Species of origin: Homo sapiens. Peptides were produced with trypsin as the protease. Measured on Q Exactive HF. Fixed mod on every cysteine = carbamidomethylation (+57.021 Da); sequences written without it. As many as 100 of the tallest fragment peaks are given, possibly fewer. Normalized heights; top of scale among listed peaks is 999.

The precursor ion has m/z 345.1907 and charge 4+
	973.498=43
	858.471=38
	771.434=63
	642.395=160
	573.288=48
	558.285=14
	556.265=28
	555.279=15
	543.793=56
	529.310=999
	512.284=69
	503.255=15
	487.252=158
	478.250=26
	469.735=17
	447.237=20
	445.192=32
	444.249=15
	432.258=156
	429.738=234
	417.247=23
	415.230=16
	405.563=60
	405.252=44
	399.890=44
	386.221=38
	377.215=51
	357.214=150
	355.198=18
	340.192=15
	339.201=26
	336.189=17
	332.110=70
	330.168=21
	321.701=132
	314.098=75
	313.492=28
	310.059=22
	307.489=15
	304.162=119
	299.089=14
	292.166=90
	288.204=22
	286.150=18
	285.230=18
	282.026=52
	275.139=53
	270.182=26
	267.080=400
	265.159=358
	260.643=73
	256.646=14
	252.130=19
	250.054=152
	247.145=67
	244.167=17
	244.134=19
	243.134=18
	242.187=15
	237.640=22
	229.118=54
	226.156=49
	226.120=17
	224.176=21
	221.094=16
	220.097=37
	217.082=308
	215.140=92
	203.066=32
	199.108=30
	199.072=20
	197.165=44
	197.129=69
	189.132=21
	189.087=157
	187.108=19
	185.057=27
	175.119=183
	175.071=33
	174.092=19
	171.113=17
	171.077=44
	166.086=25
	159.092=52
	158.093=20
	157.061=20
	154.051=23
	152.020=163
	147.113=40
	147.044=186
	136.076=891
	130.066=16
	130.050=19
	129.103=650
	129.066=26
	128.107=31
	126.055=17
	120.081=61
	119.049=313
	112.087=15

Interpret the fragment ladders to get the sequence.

Neutral precursor mass: 1376.734 Da, from m/z 345.1907 at charge 4+.

The y ladder begins at 19.018 (water plus a proton) and is read from the C-terminus:
y1 175.119: +156.101 = R
y2 304.162: +129.043 = E
y3 432.258: +128.096 = K
y4 529.310: +97.052 = P
y5 642.395: +113.085 = L/I
y6 771.434: +129.039 = E
y7 858.471: +87.037 = S
y8 973.498: +115.027 = a gap consistent with D
Delta (MH+ - last y): 404.24 = a stretch that the mass alone does not identify

b series from the N-terminal end, starting value H+ (1.007):
b2 292.166: +291.159 = possibly K + Y (order not shown)
b3 405.252: +113.086 = L/I

Reading, N- to C-terminus: [291.159]L[115.027]SELPKER (unresolved stretches are given as masses). Leu and Ile weigh the same, so both are written L.

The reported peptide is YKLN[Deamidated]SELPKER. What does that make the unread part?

The gap of 291.159 is YK, calculated 291.158.
The gap of 115.027 is N[Deamidated], calculated 115.027.
Calculated mass 1376.730 Da; observed 1376.734 Da.

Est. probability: 0.99
Peak annotations: y1 at 175.119 | y2 at 304.162 | y3 at 432.258 | y4 at 529.310 | y4++ at 265.159 | y5 at 642.395 | y5++ at 321.701 | y6 at 771.434 | y6++ at 386.221 | y7 at 858.471 | y7++ at 429.738 | y8 at 973.498 | y8++ at 487.252 | y9++ at 543.793 | y10+++ at 405.563 | b2 at 292.166 | b3 at 405.252 | b4++ at 260.643 | y1-NH3 at 158.093 | y2-H2O at 286.150 | y3-NH3 at 415.230 | y4-NH3 at 512.284 | y4-NH3++ at 256.646 | y6-H2O++ at 377.215 | y8-H2O++ at 478.250 | b2-NH3 at 275.139 | b4-NH3 at 503.255 | b4-NH3++ at 252.130 | int N[Deamidated]S-CO at 175.071 | int N[Deamidated]S-H2O at 185.057 | int SE-CO at 189.087 | int SE-H2O at 199.072 | int N[Deamidated]S at 203.066 | int EL-CO at 215.140 | int SE at 217.082 | int PK at 226.156 | int LN[Deamidated] at 229.118 | int KL at 242.187 | int EL at 243.134 | int N[Deamidated]SE-H2O at 314.098 | int SEL at 330.168 | int N[Deamidated]SE at 332.110 | int PKE at 355.198 | int KLN[Deamidated] at 357.214 | int KLN[Deamidated]S at 444.249 | int LN[Deamidated]SE at 445.192 | immonium R-NH3 at 112.087 | immonium Y at 136.076